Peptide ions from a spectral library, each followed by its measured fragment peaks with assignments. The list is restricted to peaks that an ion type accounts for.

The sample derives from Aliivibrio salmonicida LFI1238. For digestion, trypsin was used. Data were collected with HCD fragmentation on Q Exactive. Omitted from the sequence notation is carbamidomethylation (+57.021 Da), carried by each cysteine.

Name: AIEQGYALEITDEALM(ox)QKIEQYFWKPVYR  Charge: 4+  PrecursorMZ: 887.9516
243.134,0.45 (int. IE)
245.077,0.18 (int. DE)
258.109,0.24 (int. EQ)
292.129,0.41 (int. QY)
297.119,0.28 (int. EQG-H2O)
314.171,0.38 (b3)
315.130,0.11 (int. EQG)
349.151,0.14 (int. QGY)
534.304,1.00 (y4)
662.399,0.32 (y5)
848.479,0.35 (y6)
995.549,0.25 (y7)
1058.561,0.15 (y16++)
1158.616,0.17 (y8)
1180.594,0.12 (y18++)
1199.118,0.16 (y19-CH4SO++)
1199.619,0.32 (y19-CH4SO++ isotope)
1231.116,0.30 (y19++)
1255.660,0.12 (y20-CH4SO++)
1286.670,0.13 (y9)
1287.663,0.26 (y20++)
1352.180,0.14 (y21++)
1415.714,0.24 (y10)
1528.802,0.19 (y11)
Confidence in the match: 99%

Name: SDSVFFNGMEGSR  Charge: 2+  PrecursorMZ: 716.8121
102.055,0.19 (immonium E)
120.081,0.89 (immonium F)
158.092,0.13 (y1-NH3)
159.113,0.46 (int. SV-CO)
175.071,0.13 (a2)
175.119,0.28 (y1)
187.108,0.28 (int. SV)
203.066,0.55 (b2)
272.087,1.00 (b3-H2O)
290.098,0.58 (b3)
319.172,0.24 (y3)
371.156,0.31 (b4-H2O)
448.215,0.13 (y4)
636.277,0.28 (y6)
750.319,0.49 (y7)
897.387,0.60 (y8)
1044.456,0.66 (y9)
Confidence in the match: 99%

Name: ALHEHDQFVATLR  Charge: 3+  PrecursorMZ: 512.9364
110.071,0.83 (immonium H)
120.081,1.00 (immonium F)
157.133,0.53 (a2)
158.092,0.08 (y1-NH3)
175.119,0.41 (y1)
185.128,0.13 (b2)
239.114,0.12 (int. HE-CO)
249.098,0.14 (int. HE-H2O)
267.109,0.19 (int. HE)
271.176,0.08 (y2-NH3)
322.187,0.09 (b3)
352.161,0.11 (b6++)
389.250,0.16 (y3)
416.191,0.27 (b7++)
460.287,0.74 (y4)
489.725,0.09 (b8++)
519.194,0.09 (int. HEHD)
559.356,0.43 (y5)
676.839,0.09 (y11++)
703.315,0.11 (b6)
706.423,0.20 (y6)
831.373,0.09 (b7)
Confidence in the match: 99%